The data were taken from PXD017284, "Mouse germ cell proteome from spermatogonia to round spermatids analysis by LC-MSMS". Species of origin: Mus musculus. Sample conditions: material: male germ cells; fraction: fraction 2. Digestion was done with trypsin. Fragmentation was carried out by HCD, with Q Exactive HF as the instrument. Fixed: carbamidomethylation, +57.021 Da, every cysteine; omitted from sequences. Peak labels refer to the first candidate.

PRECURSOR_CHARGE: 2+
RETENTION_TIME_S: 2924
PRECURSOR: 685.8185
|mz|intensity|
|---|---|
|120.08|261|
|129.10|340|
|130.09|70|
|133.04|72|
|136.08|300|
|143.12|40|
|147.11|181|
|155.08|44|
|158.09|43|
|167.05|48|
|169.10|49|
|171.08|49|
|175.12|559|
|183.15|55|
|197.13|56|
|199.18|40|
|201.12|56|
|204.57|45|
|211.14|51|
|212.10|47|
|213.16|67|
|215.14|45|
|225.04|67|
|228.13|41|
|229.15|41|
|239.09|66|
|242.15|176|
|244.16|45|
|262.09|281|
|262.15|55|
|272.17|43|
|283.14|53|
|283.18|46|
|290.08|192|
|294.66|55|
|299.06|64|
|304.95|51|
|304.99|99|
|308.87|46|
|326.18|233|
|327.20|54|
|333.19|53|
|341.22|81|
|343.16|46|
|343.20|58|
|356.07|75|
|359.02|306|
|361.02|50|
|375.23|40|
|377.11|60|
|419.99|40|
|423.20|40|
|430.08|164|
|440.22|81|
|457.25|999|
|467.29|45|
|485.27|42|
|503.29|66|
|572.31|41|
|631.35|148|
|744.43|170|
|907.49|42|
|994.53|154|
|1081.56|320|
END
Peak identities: 175.12 -> y1+ +R | 262.15 -> y2+ +S | 375.23 -> y3+ +L | 503.29 -> y4+ +Q | 631.35 -> y5+ +Q | 744.43 -> y6+ +L | 907.49 -> y7+ +Y | 994.53 -> y8+ +S | 1081.56 -> y9+ +S | 290.08 -> b2+ +CE | 377.11 -> b3+ +S | 158.09 -> y1-NH3+ | 485.27 -> y4-H2O+ | 133.04 -> a1+ | 262.09 -> a2+ | 136.08 -> immonium Y
Peptide: CESSYLQQLSR (99%)
Molecular formula: C56H91N17O21S
Precursor mass error: -5.2 ppm
Matched intensity: 35%
Cleavages seen: 9 of 10
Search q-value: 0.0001
Source protein: Intron Large complex component GCFC2 (Gcfc2, Q8BKT3)
Protein's organism: Mus musculus
Neutral mass: 1369.622 Da
Residues whose order the peaks leave open: C1-E2